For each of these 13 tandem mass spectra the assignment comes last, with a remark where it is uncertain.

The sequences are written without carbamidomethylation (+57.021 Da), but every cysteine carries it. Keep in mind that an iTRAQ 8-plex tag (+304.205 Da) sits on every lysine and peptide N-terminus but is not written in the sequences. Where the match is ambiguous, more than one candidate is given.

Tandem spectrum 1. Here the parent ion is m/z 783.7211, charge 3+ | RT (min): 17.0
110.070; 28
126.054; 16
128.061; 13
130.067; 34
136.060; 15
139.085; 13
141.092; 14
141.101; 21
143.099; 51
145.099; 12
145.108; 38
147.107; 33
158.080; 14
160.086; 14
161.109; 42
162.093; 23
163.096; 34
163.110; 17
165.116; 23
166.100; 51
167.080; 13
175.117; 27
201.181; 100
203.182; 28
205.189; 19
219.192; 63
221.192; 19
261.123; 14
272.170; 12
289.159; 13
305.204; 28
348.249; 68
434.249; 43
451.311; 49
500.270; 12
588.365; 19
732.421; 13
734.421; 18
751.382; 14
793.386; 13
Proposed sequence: ETGSGGSTGTLS(+79.97)PTGSHK
Match confidence: 30%
Alternatives: ETGSGGSTGTLSPT(+79.97)GSHK (prob. 15%); ETGS(+79.97)GGSTGTLSPTGSHK (prob. 10%); ETGSGGS(+79.97)TGTLSPTGSHK (prob. 10%)
Localization is not certain.
Observed mass: 2348.141 Da
Interpreted peaks for the leading candidate: immonium H = 110.070; b1 = 434.249; y1 = 451.311; y7-H3PO4 2+ = 500.270; y4 = 732.421; b6 = 793.386

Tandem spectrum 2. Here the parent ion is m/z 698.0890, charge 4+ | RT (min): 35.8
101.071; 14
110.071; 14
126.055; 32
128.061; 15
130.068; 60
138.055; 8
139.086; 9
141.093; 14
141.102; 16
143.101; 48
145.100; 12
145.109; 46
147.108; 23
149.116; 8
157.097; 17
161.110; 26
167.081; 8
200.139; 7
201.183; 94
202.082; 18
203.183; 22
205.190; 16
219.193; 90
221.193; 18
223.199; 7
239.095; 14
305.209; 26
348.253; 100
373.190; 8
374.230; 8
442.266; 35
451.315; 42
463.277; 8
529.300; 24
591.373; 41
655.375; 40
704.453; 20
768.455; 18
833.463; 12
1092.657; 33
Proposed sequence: HSPSGGASGGGDAS(+79.97)PTSNLLGM(+15.99)K
Match confidence: 30%
Alternatives: HSPS(+79.97)GGASGGGDASPTSNLLGM(+15.99)K (prob. 10%); HSPSGGAS(+79.97)GGGDASPTSNLLGM(+15.99)K (prob. 10%)
Localization is not certain.
Observed mass: 2788.327 Da
Interpreted peaks for the leading candidate: immonium H = 110.071; cleaved tag = 305.209; b1 = 442.266; y1 = 451.315; b2 = 529.300; y3-CH4SO = 591.373; y3 = 655.375; y4-CH4SO = 704.453; y4 = 768.455

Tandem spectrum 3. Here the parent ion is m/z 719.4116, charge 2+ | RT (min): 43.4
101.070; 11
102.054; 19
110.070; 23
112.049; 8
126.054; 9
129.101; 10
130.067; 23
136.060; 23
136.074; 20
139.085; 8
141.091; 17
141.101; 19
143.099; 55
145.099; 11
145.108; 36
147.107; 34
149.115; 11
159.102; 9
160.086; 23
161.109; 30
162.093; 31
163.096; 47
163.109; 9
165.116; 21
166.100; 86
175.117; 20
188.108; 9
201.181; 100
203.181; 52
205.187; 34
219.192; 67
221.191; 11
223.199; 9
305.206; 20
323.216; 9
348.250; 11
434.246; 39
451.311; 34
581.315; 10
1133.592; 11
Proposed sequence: EFTFTGK
Match confidence: 85%
PTMs: only the fixed ones; Backbone bonds with an ion: 2 of 6; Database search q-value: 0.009; Observed mass: 1436.809 Da
Interpreted peaks: immonium E = 102.054; y1 = 451.311; b2 = 581.315

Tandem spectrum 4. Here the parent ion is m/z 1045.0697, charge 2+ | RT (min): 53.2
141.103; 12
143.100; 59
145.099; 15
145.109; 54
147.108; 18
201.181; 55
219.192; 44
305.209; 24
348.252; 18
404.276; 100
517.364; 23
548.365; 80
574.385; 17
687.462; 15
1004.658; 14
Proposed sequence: VIGIET(+79.97)STENLPK
Match confidence: 35%
Alternatives: VIGIETS(+79.97)TENLPK (prob. 30%); VIGIETST(+79.97)ENLPK (prob. 20%)
Localization is not certain.
Protein match: Muscle-specific protein 300 kDa, isoform G (Msp300, M9MRJ4); Residues: 2320-2332; Species: Drosophila melanogaster; Observed mass: 2088.125 Da
Interpreted peaks for the leading candidate: cleaved tag = 305.209; b1 = 404.276; b2 = 517.364; y2 = 548.365; b3 = 574.385; b4 = 687.462

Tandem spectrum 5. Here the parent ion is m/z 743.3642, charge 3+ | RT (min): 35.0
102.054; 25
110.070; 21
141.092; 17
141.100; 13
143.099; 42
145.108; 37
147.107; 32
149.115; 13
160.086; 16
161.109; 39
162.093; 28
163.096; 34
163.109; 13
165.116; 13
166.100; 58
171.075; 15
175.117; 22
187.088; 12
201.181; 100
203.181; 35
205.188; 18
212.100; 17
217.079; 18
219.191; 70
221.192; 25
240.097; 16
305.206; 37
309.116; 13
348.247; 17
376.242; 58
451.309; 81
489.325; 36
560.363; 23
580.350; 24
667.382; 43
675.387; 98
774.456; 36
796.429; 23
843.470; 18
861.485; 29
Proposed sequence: ALADVSTS(+79.97)SSEESEK
Match confidence: 40%
Alternatives: ALADVSTSS(+79.97)SEESEK (prob. 25%); ALADVSTSSS(+79.97)EESEK (prob. 20%); ALADVST(+79.97)SSSEESEK (prob. 15%)
Localization is not certain.
Protein match: inositol-phosphate phosphatase (Dmel\CG9389, Q9VP62); Residues: 145-159; Species: Drosophila melanogaster; Observed mass: 2227.071 Da
Interpreted peaks for the leading candidate: immonium E = 102.054; cleaved tag = 305.206; a1 = 348.247; b1 = 376.242; y1 = 451.309; b2 = 489.325; b3 = 560.363; y2 = 580.350; y3 = 667.382; b4 = 675.387; b5 = 774.456; y4 = 796.429; b6-H2O = 843.470; b6 = 861.485

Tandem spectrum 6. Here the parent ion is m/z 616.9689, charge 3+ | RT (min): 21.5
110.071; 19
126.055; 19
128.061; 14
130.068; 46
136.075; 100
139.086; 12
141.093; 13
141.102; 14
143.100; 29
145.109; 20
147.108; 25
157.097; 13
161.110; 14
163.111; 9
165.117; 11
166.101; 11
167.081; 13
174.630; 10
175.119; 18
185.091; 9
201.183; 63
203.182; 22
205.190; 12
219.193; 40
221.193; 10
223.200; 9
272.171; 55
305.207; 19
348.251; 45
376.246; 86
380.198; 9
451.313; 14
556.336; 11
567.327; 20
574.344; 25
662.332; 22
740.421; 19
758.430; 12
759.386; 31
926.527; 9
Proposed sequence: APTPSYAPPSHS(+79.97)PR
Match confidence: 85%
Alternatives: APTPSYAPPS(+79.97)HSPR (prob. 10%)
Localization is not certain.
PTMs: phosphorylation on S12; Backbone bonds with an ion: 5 of 13; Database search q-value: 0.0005; Observed mass: 1847.885 Da
Interpreted peaks for the leading candidate: immonium H = 110.071; immonium Y = 136.075; internal PS-CO = 157.097; internal PS-H2O = 167.081; y1 = 175.119; internal PS = 185.091; y2 = 272.171; a1 = 348.251; b1 = 376.246; y7-H3PO4 2+ = 380.198; b3-H2O = 556.336; b3 = 574.344; y6-H3PO4 = 662.332; b5-H2O = 740.421; b5 = 758.430; y7-H3PO4 = 759.386

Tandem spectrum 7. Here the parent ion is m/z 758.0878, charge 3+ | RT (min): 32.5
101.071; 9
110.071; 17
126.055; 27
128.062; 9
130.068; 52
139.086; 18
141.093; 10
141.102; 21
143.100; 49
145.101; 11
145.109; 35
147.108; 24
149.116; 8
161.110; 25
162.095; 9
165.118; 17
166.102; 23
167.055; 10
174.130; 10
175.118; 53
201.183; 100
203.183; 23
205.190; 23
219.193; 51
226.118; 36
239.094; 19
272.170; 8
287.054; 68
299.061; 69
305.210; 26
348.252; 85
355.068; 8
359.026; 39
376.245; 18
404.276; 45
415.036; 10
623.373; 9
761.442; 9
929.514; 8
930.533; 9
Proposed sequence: VQTQVS(+79.97)PPKTTIER
Match confidence: 80%
Observed mass: 2271.242 Da
Interpreted peaks: immonium Q = 101.071; y1 = 175.118; b1 = 404.276; y8 2+ = 623.373; b4 = 761.442

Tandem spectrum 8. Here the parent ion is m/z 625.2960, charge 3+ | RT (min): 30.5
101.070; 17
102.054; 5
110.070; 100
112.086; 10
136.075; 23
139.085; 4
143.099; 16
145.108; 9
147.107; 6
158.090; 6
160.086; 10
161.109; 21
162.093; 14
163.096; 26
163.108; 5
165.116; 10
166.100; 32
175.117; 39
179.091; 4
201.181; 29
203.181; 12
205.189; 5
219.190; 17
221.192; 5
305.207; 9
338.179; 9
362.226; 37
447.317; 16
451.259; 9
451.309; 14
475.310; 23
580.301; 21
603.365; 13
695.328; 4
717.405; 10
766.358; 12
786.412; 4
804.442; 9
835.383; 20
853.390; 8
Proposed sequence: GLQNSHS(+79.97)ADELYR
Match confidence: 85%
Alternatives: GLQNS(+79.97)HSADELYR (prob. 15%)
Localization is not certain.
PTMs: phosphorylation on S7; Backbone bonds with an ion: 11 of 12; Protein match: LD42159p (ReepA, Q8SX60); Residues: 300-312; Species: Drosophila melanogaster; Observed mass: 1872.866 Da
Interpreted peaks for the leading candidate: immonium Q = 101.070; immonium E = 102.054; immonium H = 110.070; immonium R-NH3 = 112.086; immonium Y = 136.075; y1-NH3 = 158.090; y1 = 175.117; cleaved tag = 305.207; y2 = 338.179; b1 = 362.226; a2 = 447.317; y3 = 451.259; b2 = 475.310; y4 = 580.301; b3 = 603.365; y5 = 695.328; b4 = 717.405; y6 = 766.358; b5 = 804.442; y7-H3PO4 = 835.383

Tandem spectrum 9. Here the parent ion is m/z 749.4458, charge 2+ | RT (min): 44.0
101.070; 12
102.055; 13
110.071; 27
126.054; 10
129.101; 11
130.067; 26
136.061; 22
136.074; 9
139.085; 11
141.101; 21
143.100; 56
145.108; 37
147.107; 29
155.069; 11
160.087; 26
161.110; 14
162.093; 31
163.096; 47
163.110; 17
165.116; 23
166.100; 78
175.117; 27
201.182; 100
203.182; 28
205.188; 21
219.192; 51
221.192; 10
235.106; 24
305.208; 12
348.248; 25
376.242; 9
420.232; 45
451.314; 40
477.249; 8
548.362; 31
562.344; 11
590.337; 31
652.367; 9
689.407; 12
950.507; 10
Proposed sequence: DGLVFNPK
Match confidence: 99%
PTMs: only the fixed ones; Backbone bonds with an ion: 6 of 7; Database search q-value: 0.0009; Observed mass: 1496.877 Da
Interpreted peaks: cleaved tag = 305.208; b1 = 420.232; y1 = 451.314; b2 = 477.249; y2 = 548.362; a3 = 562.344; b3 = 590.337; b4 = 689.407; b6 = 950.507

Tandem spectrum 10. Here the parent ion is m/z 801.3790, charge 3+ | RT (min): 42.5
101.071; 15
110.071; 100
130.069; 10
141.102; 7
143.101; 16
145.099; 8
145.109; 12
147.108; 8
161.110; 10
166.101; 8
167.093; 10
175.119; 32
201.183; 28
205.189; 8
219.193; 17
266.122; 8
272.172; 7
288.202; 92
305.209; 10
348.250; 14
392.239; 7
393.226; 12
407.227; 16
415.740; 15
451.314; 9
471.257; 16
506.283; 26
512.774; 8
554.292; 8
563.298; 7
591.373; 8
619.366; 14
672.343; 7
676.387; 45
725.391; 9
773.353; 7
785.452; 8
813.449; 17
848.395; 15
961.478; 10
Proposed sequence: SNIGHQTTAELGSS(+79.97)MTDLR
Match confidence: 40%
Alternatives: SNIGHQTTAELGS(+79.97)SMTDLR (prob. 35%); SNIGHQTTAELGSSMT(+79.97)DLR (prob. 20%)
Localization is not certain.
Protein match: Protein lava lamp (lva, Q8MSS1); Residues: 173-191; Species: Drosophila melanogaster; Observed mass: 2401.115 Da
Interpreted peaks for the leading candidate: immonium Q = 101.071; immonium H = 110.071; y1 = 175.119; internal HQ = 266.122; y2 = 288.202; cleaved tag = 305.209; b1 = 392.239; b5 2+ = 407.227; b6 2+ = 471.257; b2 = 506.283; b7-H2O 2+ = 512.774; b8-H2O 2+ = 563.298; a3 = 591.373; b3 = 619.366; b10 2+ = 672.343; b4 = 676.387; a5 = 785.452; b5 = 813.449; y8-H3PO4 = 848.395; y9-H3PO4 = 961.478

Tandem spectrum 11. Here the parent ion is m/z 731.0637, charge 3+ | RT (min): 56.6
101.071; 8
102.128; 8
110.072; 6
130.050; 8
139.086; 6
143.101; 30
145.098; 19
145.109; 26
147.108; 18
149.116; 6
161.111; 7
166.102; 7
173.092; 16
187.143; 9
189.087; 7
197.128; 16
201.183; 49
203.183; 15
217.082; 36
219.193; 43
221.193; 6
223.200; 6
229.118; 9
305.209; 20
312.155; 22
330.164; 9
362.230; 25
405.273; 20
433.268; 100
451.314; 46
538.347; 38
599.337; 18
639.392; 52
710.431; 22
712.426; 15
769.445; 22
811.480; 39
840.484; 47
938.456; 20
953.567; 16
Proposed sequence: GAPS(+79.97)IGALDTLTATSK
Match confidence: 99%
PTMs: phosphorylation on S4; Backbone bonds with an ion: 8 of 15; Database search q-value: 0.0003; Observed mass: 2190.169 Da
Interpreted peaks: internal TA = 173.092; internal TS = 189.087; internal DT = 217.082; internal LD = 229.118; cleaved tag = 305.209; internal LDT-H2O = 312.155; internal LDT = 330.164; b1 = 362.230; a2 = 405.273; b2 = 433.268; y1 = 451.314; y2 = 538.347; b4-H3PO4 = 599.337; y3 = 639.392; y4 = 710.431; b5-H3PO4 = 712.426; b6-H3PO4 = 769.445; y5 = 811.480; b7-H3PO4 = 840.484; b7 = 938.456; b8-H3PO4 = 953.567

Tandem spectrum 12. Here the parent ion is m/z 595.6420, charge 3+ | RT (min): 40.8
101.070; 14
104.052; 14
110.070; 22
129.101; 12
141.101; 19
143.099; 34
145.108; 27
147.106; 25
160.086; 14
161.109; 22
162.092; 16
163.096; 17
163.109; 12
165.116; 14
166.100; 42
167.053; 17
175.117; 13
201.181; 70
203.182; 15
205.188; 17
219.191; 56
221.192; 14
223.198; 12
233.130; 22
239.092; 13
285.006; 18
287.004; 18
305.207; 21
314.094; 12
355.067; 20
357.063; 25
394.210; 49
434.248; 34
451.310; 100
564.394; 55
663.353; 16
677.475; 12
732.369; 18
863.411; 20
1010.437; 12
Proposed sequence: ETQS(+79.97)MM(+15.99)ILK
Match confidence: 90%
Alternatives: ETQS(+79.97)M(+15.99)MILK (prob. 5%)
Localization is not certain.
PTMs: phosphorylation on S4 and oxidation on M6; Backbone bonds with an ion: 5 of 8; Protein match: AT27838p (Dmel\CG14609, Q8T3W3); Residues: 327-335; Species: Drosophila melanogaster; Observed mass: 1783.904 Da
Interpreted peaks for the leading candidate: immonium Q = 101.070; immonium M = 104.052; cleaved tag = 305.207; b1 = 434.248; y1 = 451.310; y2 = 564.394; b3 = 663.353; y3 = 677.475; b4-H3PO4 = 732.369; b5-H3PO4 = 863.411; b6-H3PO4 = 1010.437

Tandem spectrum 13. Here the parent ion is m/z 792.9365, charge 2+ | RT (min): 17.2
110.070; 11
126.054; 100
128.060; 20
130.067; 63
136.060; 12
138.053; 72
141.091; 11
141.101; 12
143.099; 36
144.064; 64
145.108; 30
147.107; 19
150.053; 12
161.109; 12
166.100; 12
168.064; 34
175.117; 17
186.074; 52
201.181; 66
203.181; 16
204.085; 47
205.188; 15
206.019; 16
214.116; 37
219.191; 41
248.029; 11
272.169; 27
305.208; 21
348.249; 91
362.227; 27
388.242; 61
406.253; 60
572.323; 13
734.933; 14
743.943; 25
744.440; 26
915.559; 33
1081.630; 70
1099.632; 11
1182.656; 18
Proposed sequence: TPS(+79.97)PNKPR
Match confidence: 95%
PTMs: phosphorylation on S3; Backbone bonds with an ion: 4 of 7; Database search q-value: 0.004; Protein match: Maternal protein exuperantia (exu, P28750); Residues: 465-472; Species: Drosophila melanogaster; Observed mass: 1583.858 Da
Interpreted peaks: y1 = 175.117; y2 = 272.169; b1 = 406.253; precursor-H3PO4 2+ = 743.943; precursor-H3PO4 2+ isotope = 744.440; y5 = 915.559; y7-H3PO4 = 1081.630

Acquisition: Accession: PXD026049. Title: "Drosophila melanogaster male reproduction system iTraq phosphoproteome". The sample was sourced from Drosophila melanogaster. Sample details: material: male reproductive system (testis, accessory gland, ejaculatory duct, ejaculatory bulb); extract: TiO2 phosphopeptide enrichment; mixed conditions: Wolbachia wMel-infected and uninfected males, 3 replicates each. Cleavage enzyme: trypsin. Fragment spectra were generated by HCD and measured on Q Exactive HF.